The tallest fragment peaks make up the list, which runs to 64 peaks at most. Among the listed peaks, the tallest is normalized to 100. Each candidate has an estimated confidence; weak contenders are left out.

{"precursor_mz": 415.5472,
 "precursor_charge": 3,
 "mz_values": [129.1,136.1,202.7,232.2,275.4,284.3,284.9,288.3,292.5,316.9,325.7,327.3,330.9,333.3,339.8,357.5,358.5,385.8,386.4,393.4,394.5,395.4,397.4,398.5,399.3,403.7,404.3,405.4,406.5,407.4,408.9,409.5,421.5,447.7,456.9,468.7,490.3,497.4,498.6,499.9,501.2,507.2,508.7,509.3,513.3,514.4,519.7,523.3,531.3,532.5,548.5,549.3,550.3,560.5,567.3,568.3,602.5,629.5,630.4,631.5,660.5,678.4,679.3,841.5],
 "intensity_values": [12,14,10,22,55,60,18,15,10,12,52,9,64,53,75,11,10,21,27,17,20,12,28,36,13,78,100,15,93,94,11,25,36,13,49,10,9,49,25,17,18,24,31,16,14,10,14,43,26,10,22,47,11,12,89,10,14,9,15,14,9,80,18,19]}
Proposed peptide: AKTETFYATGR
Match confidence: confident, 99%
Cleavages seen: 6 of 10; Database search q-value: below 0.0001; Measured neutral mass: 1243.620 Da
Peak annotations: 136.1 imm Y; 202.7 y4 2+; 232.2 y2; 284.3 y5 2+; 330.9 b6-H2O 2+; 333.3 y3; 339.8 b6 2+; 404.3 y4; 405.4 y4 iso1; 421.5 b7 2+; 456.9 b8 2+; 507.2 b9 2+; 523.3 y9 2+; 531.3 b5; 532.5 b5 iso1; 567.3 y5; 568.3 y5 iso1; 678.4 b6; 679.3 b6 iso1; 841.5 b7

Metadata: The study covers Bathymodiolus thermophilus and Bathymodiolus azoricus. Sample details: material: gill tissue. Enzyme used for proteolysis: trypsin. Low-resolution MS/MS; allow 0.5 m/z on fragment masses.